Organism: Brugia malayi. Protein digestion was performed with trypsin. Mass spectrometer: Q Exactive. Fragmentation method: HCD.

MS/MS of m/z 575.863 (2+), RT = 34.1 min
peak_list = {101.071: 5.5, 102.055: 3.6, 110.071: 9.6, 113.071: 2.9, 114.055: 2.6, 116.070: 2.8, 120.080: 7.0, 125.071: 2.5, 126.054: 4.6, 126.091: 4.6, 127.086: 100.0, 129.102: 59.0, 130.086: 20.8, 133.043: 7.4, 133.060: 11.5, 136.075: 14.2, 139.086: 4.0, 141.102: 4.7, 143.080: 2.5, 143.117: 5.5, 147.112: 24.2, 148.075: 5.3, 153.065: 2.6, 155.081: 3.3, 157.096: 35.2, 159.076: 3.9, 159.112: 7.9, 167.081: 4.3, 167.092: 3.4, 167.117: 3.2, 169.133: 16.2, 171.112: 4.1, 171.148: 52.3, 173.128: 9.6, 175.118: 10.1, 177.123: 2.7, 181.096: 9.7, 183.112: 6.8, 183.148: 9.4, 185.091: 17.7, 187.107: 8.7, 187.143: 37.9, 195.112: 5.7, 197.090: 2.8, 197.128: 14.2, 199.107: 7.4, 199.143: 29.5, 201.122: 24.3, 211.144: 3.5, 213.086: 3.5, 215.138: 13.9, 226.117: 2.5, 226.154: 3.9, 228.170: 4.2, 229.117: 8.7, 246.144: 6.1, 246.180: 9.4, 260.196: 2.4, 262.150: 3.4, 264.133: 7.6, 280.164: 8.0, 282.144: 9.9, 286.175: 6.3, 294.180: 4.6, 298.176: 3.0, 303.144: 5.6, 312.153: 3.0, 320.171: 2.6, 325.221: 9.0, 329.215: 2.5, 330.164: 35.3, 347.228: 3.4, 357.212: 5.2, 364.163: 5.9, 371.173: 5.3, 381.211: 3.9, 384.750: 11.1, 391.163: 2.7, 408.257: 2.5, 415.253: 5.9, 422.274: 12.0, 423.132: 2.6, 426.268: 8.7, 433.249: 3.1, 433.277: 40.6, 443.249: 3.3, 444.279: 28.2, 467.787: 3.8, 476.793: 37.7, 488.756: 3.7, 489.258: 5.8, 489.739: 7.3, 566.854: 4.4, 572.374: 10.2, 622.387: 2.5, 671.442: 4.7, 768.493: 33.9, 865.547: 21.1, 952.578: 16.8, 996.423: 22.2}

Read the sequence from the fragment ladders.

Given a precursor m/z of 575.863 and a charge of 2+, the neutral mass equals 1149.711 Da.

We read the y series from the C-terminus, starting from water plus a proton (19.018):
y1 147.112: +128.094 = K
y2 246.180: +99.068 = V
y3 347.228: +101.048 = T
y4 444.279: +97.051 = P
y5 572.374: +128.095 = K
y6 671.442: +99.068 = V
y7 768.493: +97.051 = P
y8 865.547: +97.054 = P
y9 952.578: +87.031 = S
Last y ion to MH+: 198.14 = a mass that would fit V + V

For the b series, read from the N-terminus and start from a proton (1.007):
b2 199.143: +198.136 = a mass that would fit V + V
b3 286.175: +87.032 = S

That gives [gap 198.136]SPPVKPTVK; these steps do not settle the rest.

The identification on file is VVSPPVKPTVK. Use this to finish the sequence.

The gap of 198.136 is VV, calculated 198.137.
Calculated mass 1149.712 Da; observed 1149.711 Da.

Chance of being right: 99%
Labelled peaks: 129.102 y(1)-H2O+ | 171.148 a(2)+ | 433.277 y(8)++ | 476.793 y(9)++ | 768.493 y(7)+ | 199.143 b(2)+ | 444.279 y(4)+ | 147.112 y(1)+ | 865.547 y(8)+ | 130.086 y(1)-NH3+ | 952.578 y(9)+ | 422.274 internal PPVK | 384.750 y(7)++ | 572.374 y(5)+ | 282.144 internal SPP | 246.180 y(2)+ | 325.221 internal PVK | 426.268 y(4)-H2O+ | 280.164 internal PTV-H2O | 264.133 internal SPP-H2O | 286.175 b(3)+ | 671.442 y(6)+ | 294.180 internal PPV | 566.854 precursor-H2O++ | 228.170 y(2)-H2O+ | 381.211 internal VSPP | 467.787 y(9)-H2O++ | 347.228 y(3)+ | 298.176 internal PTV | 622.387 internal PVKPTV | 329.215 y(3)-H2O+